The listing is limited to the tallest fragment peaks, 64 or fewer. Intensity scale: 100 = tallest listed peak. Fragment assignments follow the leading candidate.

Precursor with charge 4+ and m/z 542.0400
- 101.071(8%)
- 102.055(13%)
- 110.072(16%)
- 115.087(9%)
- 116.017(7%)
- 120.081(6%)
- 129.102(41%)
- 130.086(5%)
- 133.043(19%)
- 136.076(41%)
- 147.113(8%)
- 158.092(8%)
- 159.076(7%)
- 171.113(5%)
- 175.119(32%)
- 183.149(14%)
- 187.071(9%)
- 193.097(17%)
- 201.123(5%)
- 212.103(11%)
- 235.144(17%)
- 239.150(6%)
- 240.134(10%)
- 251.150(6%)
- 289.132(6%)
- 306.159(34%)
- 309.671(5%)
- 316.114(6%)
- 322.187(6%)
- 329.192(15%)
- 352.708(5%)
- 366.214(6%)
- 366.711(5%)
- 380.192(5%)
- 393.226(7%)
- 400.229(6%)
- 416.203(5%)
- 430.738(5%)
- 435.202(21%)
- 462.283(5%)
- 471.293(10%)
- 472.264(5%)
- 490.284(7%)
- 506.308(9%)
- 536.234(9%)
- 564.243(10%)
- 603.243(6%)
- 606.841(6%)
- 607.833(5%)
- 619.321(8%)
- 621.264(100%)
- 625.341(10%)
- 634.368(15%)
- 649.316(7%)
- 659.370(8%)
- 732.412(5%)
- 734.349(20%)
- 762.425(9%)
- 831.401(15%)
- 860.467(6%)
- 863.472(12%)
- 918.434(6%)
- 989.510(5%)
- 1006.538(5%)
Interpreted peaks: 175.119 y1 | 306.159 y2 | 435.202 y3 | 564.243 y4 | 621.264 y5 | 734.349 y6 | 831.401 y7 | 416.203 y7^2 | 918.434 y8 | 1006.538 b8 | 158.092 y1-NH3 | 289.132 y2-NH3 | 239.150 b2-H2O | 240.134 b2-NH3 | 120.081 b2-H2O^2 | 619.321 b5-NH3 | 309.671 b5-H2O^2 | 366.214 b6-H2O^2 | 860.467 b7-NH3 | 430.738 b7-NH3^2 | 989.510 b8-NH3 | 101.071 a1 | 159.076 internal-GE-CO | 171.113 internal-LG | 187.071 internal-GE | 201.123 internal-LS | 251.150 internal-LH | 316.114 internal-GEE | 380.192 internal-LHE | 102.055 immonium E | 110.072 immonium H
Possible identities:
#1 QKLHELQEKLSPLGEEMR [99%]
PTMs: none
Formula: C93H157N27O30S
Mass error: -0.1 ppm
Share of listed intensity explained: 52%
Backbone bonds with an ion: 9 of 17
From protein: Apolipoprotein A-I (APOA1, P02647)

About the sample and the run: The sample derives from Homo sapiens. Peptides were produced with trypsin as the protease. Which fragmentation method? HCD.